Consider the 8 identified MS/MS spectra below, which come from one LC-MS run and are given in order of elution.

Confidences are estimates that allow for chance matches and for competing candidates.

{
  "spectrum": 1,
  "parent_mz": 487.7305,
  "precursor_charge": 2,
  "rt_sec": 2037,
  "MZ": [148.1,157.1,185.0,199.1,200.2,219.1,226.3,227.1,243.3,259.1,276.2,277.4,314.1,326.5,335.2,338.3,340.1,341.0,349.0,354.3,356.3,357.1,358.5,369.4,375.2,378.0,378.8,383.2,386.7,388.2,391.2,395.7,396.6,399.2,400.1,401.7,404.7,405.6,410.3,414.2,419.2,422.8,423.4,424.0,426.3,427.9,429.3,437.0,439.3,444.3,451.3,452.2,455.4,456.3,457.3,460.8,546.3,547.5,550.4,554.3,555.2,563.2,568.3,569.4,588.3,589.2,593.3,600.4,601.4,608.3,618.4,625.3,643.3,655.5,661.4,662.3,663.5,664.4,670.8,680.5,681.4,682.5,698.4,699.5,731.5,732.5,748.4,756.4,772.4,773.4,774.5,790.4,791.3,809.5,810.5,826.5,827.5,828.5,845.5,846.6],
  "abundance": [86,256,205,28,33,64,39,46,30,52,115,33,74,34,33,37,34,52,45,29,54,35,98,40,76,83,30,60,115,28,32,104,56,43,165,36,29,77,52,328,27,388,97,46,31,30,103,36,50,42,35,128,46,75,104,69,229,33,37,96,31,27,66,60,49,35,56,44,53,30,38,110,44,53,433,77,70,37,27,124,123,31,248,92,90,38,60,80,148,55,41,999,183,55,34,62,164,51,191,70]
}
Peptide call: AIEN[+0.9840]GNRAE [secure]
Molecular formula: C38H63N13O17
Theoretical neutral mass: 973.4465 Da
Precursor error: -0.0 ppm
Intensity explained: 46%
Species: Schizosaccharomyces pombe
Peaks accounted for: [(148.1, "y1"), (157.1, "a2"), (185.0, "b2"), (219.1, "y2"), (314.1, "b3"), (375.2, "y3"), (386.7, "y7-H2O(2+)"), (395.7, "y7(2+)"), (414.2, "b8(2+)"), (429.3, "b4"), (452.2, "y8(2+)"), (546.3, "y5"), (547.5, "y5 iso1"), (600.4, "b6"), (643.3, "y6-H2O"), (661.4, "y6"), (662.3, "y6 iso1"), (756.4, "b7"), (772.4, "y7-H2O"), (790.4, "y7"), (791.3, "y7 iso1"), (809.5, "b8-H2O"), (827.5, "b8"), (828.5, "b8 iso1")]

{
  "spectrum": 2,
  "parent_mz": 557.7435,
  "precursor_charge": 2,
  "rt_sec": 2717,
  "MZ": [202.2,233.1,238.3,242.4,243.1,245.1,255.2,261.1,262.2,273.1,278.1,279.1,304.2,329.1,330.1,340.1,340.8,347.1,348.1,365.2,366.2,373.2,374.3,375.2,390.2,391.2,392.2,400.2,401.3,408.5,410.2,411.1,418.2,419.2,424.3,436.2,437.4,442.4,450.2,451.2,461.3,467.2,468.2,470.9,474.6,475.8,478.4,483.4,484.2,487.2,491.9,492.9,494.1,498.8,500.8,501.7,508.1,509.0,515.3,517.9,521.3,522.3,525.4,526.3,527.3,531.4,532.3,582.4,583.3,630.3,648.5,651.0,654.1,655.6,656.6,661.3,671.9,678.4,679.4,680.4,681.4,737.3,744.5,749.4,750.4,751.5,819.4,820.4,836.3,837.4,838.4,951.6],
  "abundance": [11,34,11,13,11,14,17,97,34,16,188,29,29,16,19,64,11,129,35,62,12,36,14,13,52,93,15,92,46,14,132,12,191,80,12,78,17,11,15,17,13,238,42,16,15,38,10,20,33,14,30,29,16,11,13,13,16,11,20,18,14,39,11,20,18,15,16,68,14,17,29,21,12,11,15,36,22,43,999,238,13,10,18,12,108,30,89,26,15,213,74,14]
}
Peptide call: YNSAPN[+0.9840]YRE [secure]
Molecular formula: C48H67N13O18
Theoretical neutral mass: 1113.4727 Da
Precursor error: -0.2 ppm
Intensity explained: 66%
Species: Schizosaccharomyces pombe
Peaks accounted for: [(261.1, "b2-NH3"), (278.1, "b2"), (304.2, "y2"), (347.1, "b3-H2O"), (365.2, "b3"), (366.2, "b3 iso1"), (410.2, "y7-H2O(2+)"), (418.2, "b4-H2O"), (436.2, "b4"), (437.4, "b4 iso1"), (467.2, "y3"), (468.2, "y3 iso1"), (515.3, "b5-H2O"), (582.4, "y4"), (583.3, "y4 iso1"), (661.3, "y5-H2O"), (679.4, "y5"), (680.4, "y5 iso1"), (750.4, "y6"), (751.5, "y6 iso1"), (819.4, "y7-H2O"), (837.4, "y7"), (838.4, "y7 iso1")]

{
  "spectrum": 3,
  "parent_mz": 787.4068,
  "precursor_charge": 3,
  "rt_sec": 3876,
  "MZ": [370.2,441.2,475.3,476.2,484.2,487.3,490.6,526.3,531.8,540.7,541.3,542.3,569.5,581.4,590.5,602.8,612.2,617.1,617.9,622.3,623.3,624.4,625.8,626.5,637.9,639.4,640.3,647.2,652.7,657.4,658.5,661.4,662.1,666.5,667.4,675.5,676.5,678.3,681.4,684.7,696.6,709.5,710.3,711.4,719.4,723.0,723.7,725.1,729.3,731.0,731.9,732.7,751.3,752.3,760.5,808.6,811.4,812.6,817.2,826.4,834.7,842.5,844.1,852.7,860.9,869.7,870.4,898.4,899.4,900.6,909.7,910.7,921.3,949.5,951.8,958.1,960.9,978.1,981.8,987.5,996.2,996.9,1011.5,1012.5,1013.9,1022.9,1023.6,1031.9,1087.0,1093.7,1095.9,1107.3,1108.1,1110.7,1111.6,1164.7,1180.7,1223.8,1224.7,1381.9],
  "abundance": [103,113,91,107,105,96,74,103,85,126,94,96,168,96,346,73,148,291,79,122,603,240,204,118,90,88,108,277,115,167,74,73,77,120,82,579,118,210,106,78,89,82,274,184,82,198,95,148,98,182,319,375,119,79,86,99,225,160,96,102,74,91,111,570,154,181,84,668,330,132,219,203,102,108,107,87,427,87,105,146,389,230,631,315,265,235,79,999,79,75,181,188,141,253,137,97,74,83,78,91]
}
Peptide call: AVKAATN[+0.9840]GGAHGTLVLSTSPKSYE [secure]
Molecular formula: C102H166N28O36
Theoretical neutral mass: 2359.2020 Da
Precursor error: -1.4 ppm
Intensity explained: 51%
Species: Schizosaccharomyces pombe
Peaks accounted for: [(370.2, "b4"), (441.2, "b5"), (526.3, "y4"), (542.3, "b6"), (569.5, "b13(2+)"), (623.3, "y5"), (624.4, "y5 iso1"), (625.8, "b14(2+)"), (640.3, "b7-NH3"), (657.4, "b7"), (658.5, "b7 iso1"), (666.5, "b15-H2O(2+)"), (675.5, "b15(2+)"), (710.3, "y6"), (723.0, "b16-H2O(2+)"), (731.9, "b16(2+)"), (811.4, "y7"), (842.5, "b10"), (852.7, "y17(2+)"), (869.7, "b19(2+)"), (898.4, "y8"), (899.4, "y8 iso1"), (960.9, "y19(2+)"), (996.2, "y20(2+)"), (1011.5, "y9"), (1012.5, "y9 iso1"), (1031.9, "y21(2+)"), (1093.7, "y10-NH3"), (1107.3, "b23(2+)"), (1110.7, "y10"), (1111.6, "y10 iso1"), (1223.8, "y11"), (1224.7, "y11 iso1")]

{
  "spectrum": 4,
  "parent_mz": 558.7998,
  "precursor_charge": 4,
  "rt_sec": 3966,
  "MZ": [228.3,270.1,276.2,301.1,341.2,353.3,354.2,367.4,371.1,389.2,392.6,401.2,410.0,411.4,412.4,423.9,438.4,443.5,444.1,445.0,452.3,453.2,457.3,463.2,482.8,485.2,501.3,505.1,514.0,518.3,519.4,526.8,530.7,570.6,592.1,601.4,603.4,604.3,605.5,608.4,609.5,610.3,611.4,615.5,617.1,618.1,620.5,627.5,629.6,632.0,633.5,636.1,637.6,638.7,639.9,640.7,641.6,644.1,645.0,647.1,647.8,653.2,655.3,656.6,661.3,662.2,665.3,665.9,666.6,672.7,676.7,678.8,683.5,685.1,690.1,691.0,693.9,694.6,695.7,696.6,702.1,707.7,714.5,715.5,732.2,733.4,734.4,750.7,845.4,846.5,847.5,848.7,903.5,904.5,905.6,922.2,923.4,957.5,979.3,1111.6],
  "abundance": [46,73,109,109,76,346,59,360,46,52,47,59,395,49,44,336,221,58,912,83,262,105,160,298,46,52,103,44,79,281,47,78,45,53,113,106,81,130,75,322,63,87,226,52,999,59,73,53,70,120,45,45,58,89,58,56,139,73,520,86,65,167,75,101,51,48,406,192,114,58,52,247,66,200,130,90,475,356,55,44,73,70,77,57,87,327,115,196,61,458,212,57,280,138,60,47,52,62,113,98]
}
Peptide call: YHRYLIGPN[+0.9840]GSKLQNTIKE [secure]
Molecular formula: C100H158N28O30
Theoretical neutral mass: 2231.1699 Da
Precursor error: +0.1 ppm
Intensity explained: 50%
Species: Schizosaccharomyces pombe
Peaks accounted for: [(276.2, "y2"), (301.1, "b2"), (367.4, "b5(2+)"), (389.2, "y3"), (423.9, "b6(2+)"), (444.1, "y12(3+)"), (452.3, "b7(2+)"), (457.3, "b3"), (604.3, "y5"), (617.1, "y11(2+)"), (645.0, "y17(3+)"), (653.2, "b17(3+)"), (665.3, "y12(2+)"), (693.9, "y13(2+)"), (694.6, "b12(2+)"), (732.2, "y6"), (733.4, "b5"), (734.4, "b5 iso1"), (750.7, "y14(2+) or b13(2+)"), (845.4, "y7"), (846.5, "b6"), (847.5, "b6 iso1"), (903.5, "b7"), (904.5, "b7 iso1"), (979.3, "b17(2+)")]

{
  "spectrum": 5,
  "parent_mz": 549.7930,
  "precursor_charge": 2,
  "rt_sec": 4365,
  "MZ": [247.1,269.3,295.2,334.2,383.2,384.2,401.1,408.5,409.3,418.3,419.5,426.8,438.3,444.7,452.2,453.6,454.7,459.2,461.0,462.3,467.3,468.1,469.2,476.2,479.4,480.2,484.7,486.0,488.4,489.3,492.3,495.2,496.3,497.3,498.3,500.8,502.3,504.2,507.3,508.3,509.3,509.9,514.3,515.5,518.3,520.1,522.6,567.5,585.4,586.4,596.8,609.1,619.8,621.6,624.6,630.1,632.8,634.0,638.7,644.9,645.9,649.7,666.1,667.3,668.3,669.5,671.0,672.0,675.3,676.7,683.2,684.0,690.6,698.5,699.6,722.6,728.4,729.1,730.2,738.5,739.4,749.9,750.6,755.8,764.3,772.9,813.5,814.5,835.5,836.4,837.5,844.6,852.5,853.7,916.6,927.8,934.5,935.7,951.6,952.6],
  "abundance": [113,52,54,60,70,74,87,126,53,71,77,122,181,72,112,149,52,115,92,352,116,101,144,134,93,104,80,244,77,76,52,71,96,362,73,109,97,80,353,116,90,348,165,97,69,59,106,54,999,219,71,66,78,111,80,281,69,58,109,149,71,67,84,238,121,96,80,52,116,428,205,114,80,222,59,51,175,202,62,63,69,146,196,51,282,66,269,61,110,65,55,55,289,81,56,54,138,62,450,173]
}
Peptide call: NGNDLPKLVE [secure]
Molecular formula: C47H79N13O17
Theoretical neutral mass: 1097.5717 Da
Precursor error: -0.2 ppm
Intensity explained: 34%
Species: Schizosaccharomyces pombe
Cleavage: one end was not made by the enzyme
Peaks accounted for: [(247.1, "y2"), (269.3, "b3-NH3"), (383.2, "b4-H2O"), (384.2, "b4-NH3"), (401.1, "b4"), (488.4, "y4"), (496.3, "b5-H2O"), (497.3, "b5-NH3"), (498.3, "b5-NH3 iso1"), (514.3, "b5"), (567.5, "y5-H2O"), (585.4, "y5"), (586.4, "y5 iso1"), (698.5, "y6"), (699.6, "y6 iso1"), (739.4, "b7"), (813.5, "y7"), (814.5, "y7 iso1"), (835.5, "b8-NH3"), (836.4, "b8-NH3 iso1"), (852.5, "b8"), (853.7, "b8 iso1"), (934.5, "b9-NH3"), (935.7, "b9-NH3 iso1"), (951.6, "b9"), (952.6, "b9 iso1")]

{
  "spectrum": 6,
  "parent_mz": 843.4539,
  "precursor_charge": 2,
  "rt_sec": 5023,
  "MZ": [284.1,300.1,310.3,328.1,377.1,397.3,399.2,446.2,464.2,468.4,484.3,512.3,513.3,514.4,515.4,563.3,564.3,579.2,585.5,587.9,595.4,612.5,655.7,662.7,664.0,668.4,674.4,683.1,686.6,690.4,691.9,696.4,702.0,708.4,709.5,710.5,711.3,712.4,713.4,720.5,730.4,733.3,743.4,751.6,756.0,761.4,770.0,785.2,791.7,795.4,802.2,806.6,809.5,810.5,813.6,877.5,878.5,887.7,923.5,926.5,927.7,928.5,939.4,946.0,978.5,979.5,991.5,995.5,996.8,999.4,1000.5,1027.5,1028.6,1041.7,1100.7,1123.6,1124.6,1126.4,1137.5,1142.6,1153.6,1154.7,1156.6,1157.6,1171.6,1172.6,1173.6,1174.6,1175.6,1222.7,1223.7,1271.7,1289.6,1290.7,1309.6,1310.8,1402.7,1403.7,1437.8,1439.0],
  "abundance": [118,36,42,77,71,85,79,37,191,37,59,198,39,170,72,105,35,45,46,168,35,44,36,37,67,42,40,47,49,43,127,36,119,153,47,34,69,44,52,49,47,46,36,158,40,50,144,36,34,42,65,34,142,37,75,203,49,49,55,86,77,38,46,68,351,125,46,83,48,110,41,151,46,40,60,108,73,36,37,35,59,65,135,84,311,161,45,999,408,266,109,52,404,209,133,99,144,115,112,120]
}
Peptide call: ALVLDPVTGEQVSKTE [secure]
Molecular formula: C73H124N18O27
Theoretical neutral mass: 1684.8883 Da
Precursor error: +2.9 ppm
Intensity explained: 61%
Species: Schizosaccharomyces pombe
Cleavage: one end was not made by the enzyme
Peaks accounted for: [(284.1, "b3"), (377.1, "y3"), (397.3, "b4"), (446.2, "y4-H2O"), (464.2, "y4"), (484.3, "a5"), (512.3, "b5"), (513.3, "b5 iso1"), (563.3, "y5"), (564.3, "y5 iso1"), (587.9, "y11(2+)"), (674.4, "y6-NH3"), (690.4, "b7-H2O"), (702.0, "y13(2+)"), (708.4, "b7"), (709.5, "b7 iso1"), (751.6, "y14(2+)"), (770.0, "b15(2+)"), (809.5, "b8"), (810.5, "b8 iso1"), (877.5, "y8"), (878.5, "y8 iso1"), (978.5, "y9"), (979.5, "y9 iso1"), (995.5, "b10"), (1123.6, "b11"), (1124.6, "b11 iso1"), (1156.6, "y11-H2O"), (1174.6, "y11"), (1175.6, "y11 iso1"), (1222.7, "b12"), (1223.7, "b12 iso1"), (1271.7, "y12-H2O"), (1289.6, "y12"), (1290.7, "y12 iso1"), (1309.6, "b13"), (1402.7, "y13"), (1403.7, "y13 iso1"), (1437.8, "b14")]

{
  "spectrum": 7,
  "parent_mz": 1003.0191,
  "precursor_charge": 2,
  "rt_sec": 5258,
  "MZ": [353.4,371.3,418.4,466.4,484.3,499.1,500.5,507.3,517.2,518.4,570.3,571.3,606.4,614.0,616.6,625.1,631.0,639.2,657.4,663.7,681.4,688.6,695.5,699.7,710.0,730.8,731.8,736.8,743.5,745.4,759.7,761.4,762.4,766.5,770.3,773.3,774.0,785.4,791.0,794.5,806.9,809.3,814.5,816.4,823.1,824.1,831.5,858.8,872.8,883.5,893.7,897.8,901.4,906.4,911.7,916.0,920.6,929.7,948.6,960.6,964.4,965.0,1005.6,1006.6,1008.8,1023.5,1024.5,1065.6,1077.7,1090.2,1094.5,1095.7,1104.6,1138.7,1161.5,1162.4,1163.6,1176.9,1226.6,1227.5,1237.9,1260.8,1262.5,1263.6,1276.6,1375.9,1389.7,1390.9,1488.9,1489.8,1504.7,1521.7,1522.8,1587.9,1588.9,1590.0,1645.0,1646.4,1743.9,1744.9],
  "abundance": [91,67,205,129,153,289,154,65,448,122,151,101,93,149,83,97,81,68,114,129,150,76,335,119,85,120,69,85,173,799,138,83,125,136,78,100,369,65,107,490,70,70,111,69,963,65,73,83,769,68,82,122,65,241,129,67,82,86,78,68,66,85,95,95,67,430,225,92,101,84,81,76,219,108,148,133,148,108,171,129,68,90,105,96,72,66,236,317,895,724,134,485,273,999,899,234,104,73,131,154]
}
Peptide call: VIISAPSKDAPM[+15.9949]YVVGVNE [secure]
Molecular formula: C89H145N21O29S
Theoretical neutral mass: 2004.0238 Da
Precursor error: -0.1 ppm
Intensity explained: 62%
Species: Schizosaccharomyces pombe
Cleavage: one end was not made by the enzyme
Peaks accounted for: [(418.4, "y4"), (466.4, "b5-H2O"), (484.3, "b5"), (517.2, "y5"), (518.4, "y5 iso1"), (614.0, "b12(2+)"), (616.6, "y6"), (695.5, "b13(2+)"), (745.4, "b14(2+)"), (761.4, "y7-H2O or y14(2+)"), (762.4, "y7-NH3"), (794.5, "b15(2+)"), (823.1, "b16(2+)"), (831.5, "y16-H2O(2+)"), (872.8, "b17(2+)"), (883.5, "a9"), (893.7, "b9-H2O"), (911.7, "b9"), (929.7, "b18(2+)"), (964.4, "b10-H2O"), (1005.6, "y9-H2O"), (1023.5, "y9"), (1024.5, "y9 iso1"), (1094.5, "y10"), (1226.6, "b12"), (1227.5, "b12 iso1"), (1389.7, "b13"), (1488.9, "b14"), (1489.8, "b14 iso1"), (1504.7, "y14-NH3"), (1521.7, "y14"), (1522.8, "y14 iso1"), (1587.9, "b15"), (1588.9, "b15 iso1"), (1645.0, "b16"), (1743.9, "b17"), (1744.9, "b17 iso1")]

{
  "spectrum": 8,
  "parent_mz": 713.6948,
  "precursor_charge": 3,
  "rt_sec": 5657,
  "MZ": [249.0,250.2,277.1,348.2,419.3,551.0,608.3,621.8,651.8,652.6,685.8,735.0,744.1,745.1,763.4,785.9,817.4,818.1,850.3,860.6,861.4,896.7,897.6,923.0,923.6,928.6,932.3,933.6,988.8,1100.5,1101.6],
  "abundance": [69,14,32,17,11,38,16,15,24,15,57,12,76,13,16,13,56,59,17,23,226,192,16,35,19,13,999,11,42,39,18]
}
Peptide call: YLAASFALSN[+0.9840]GDRPHLMKF [probable]
Molecular formula: C98H147N25O27S
Theoretical neutral mass: 2138.0619 Da
Precursor error: +0.3 ppm
Intensity explained: 82%
Species: Schizosaccharomyces pombe
Peaks accounted for: [(249.0, "a2"), (551.0, "y9(2+)"), (651.8, "y11(2+)"), (744.1, "y13(2+)"), (817.4, "y14(2+)"), (861.4, "y15(2+)"), (896.7, "y16(2+)"), (923.0, "y17-H2O(2+)"), (932.3, "y17(2+)"), (988.8, "y18(2+)"), (1100.5, "y9"), (1101.6, "y9 iso1")]

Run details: Sample: Schizosaccharomyces pombe OY26. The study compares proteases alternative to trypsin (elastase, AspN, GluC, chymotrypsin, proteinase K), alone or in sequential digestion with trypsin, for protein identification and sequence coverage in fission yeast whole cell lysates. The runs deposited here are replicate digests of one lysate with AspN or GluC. Sample conditions: strain: oy26; material: whole cell lysate; extract: in-gel digest with GluC. Digestion: Glu-C. The spectra come from LTQ Orbitrap Elite, and fragmentation was by CID. Expect fragment mass errors of up to 0.5 m/z.